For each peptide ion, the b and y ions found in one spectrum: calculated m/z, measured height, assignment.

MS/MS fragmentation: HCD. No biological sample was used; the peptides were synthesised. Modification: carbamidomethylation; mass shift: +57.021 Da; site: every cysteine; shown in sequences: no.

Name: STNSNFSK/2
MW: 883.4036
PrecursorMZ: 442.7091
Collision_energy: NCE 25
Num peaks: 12
147.11 20 y1
189.09 38 b2
234.14 8 y2
303.13 2 b3
348.67 3 y6++
381.21 6 y3
390.16 2 b4
399.19 9 y7++
495.26 4 y4
582.29 29 y5
651.27 1 b6
696.33 100 y6

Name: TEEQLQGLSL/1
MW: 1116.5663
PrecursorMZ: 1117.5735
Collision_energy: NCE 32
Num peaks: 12
219.13 13 y2
231.10 70 b2
332.22 3 y3
360.14 61 b3
488.20 100 b4
517.30 21 y5
601.28 76 b5
630.38 8 y6
729.34 14 b6
786.36 37 b7
899.45 14 b8
986.48 3 b9

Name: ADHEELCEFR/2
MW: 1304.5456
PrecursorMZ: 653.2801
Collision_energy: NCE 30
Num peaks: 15
175.12 13 y1
187.07 5 b2
322.19 29 y2
324.13 37 b3
453.17 19 b4
560.25 100 y8++
582.22 12 b5
611.26 23 y4
617.76 18 y9++
695.30 8 b6
724.34 28 y5
853.39 43 y6
855.33 3 b7
982.43 58 y7
984.37 4 b8